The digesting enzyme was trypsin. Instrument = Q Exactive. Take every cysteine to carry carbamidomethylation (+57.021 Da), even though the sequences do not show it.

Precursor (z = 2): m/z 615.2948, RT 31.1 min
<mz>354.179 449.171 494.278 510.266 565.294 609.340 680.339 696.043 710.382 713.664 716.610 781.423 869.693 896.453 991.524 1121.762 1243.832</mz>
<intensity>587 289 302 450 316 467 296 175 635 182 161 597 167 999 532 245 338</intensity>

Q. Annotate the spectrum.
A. y3 at 354.18, y5 at 510.27, y6 at 609.34, y7 at 710.38, y8 at 781.42, y9 at 896.45, b4 at 449.17

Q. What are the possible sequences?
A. ADFDATVGVHPT
Reliability: very high